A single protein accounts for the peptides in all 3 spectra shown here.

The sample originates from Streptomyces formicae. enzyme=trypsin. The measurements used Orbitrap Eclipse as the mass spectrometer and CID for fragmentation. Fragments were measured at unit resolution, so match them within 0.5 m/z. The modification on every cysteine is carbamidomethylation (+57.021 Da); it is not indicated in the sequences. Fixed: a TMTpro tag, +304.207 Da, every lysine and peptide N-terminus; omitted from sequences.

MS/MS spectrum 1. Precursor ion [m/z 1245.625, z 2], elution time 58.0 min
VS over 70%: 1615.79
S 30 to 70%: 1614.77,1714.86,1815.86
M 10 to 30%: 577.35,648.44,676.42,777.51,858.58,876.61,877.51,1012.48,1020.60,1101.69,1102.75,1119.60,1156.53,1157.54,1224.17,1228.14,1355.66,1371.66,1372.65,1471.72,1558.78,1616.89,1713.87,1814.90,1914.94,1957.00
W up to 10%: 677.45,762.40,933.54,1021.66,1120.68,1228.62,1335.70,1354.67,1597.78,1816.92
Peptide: SGQVTVGSVQSGSSYNLTDSGR 99%
Peak assignments:
762.40  y7+
1012.48  y9+
1156.53  y11+
1371.66  y13+
1614.77  y16+
1713.87  y17+
1814.90  y18+
577.35  b3+
676.42  b4+
777.51  b5+
876.61  b6+
933.54  b7+
1020.60  b8+
1119.60  b9+
1354.67  y13-NH3+
1597.78  y16-NH3+
858.58  b6-H2O+
1101.69  b9-H2O+
648.44  y6+ or a4+
677.45  b4+ M+1
877.51  b6+ M+1
1102.75  b9-H2O+ M+1

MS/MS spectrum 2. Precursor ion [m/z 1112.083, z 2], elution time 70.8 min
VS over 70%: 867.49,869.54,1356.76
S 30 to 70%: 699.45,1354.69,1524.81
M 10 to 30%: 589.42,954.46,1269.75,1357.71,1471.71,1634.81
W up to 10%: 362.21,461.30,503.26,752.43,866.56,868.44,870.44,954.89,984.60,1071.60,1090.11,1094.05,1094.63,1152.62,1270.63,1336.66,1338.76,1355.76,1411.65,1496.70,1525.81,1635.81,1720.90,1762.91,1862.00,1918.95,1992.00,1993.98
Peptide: GVQYDSPTSDGLPVTGIGR 99%
Peak assignments:
503.26  y5+
699.45  y7+
869.54  y9+
984.60  y10+
1071.60  y11+
1269.75  y13+
1356.76  y14+
1471.71  y15+
1634.81  y16+
1762.91  y17+
362.21  b1+
461.30  b2+
589.42  b3+
752.43  b4+
867.49  b5+
954.46  b6+
1152.62  b8+
1354.69  b10+
1411.65  b11+
1524.81  b12+
1720.90  b14+
1992.00  b17+
1338.76  y14-H2O+
1336.66  b10-H2O+
1496.70  a12+
868.44  b5+ M+1
870.44  y9+ M+1
1270.63  y13+ M+1
1355.76  b10+ M+1
1357.71  y14+ M+1
1525.81  b12+ M+1
1635.81  y16+ M+1

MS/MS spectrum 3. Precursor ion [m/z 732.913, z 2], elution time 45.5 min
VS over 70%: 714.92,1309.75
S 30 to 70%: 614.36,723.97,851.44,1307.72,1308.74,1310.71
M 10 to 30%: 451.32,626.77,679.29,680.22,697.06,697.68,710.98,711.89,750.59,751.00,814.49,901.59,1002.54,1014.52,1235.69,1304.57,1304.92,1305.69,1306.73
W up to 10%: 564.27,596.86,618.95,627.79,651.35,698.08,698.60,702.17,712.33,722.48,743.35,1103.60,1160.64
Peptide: GTTSAEYK 99%
Peak assignments:
451.32  y1+
614.36  y2+
743.35  y3+
814.49  y4+
901.59  y5+
1002.54  y6+
1103.60  y7+
564.27  b3+
651.35  b4+
722.48  b5+
851.44  b6+
1014.52  b7+
723.97  p-H2O++

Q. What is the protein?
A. Neutral metalloproteinase (KY5_5586c, A0A291QGJ2).

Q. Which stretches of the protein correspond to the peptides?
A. SGQVTVGSVQSGSSYNLTDSGR (236-257), GVQYDSPTSDGLPVTGIGR (479-497), GTTSAEYK (534-541).

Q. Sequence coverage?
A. Residues covered: 49; residues in the protein: 677; coverage: 7%.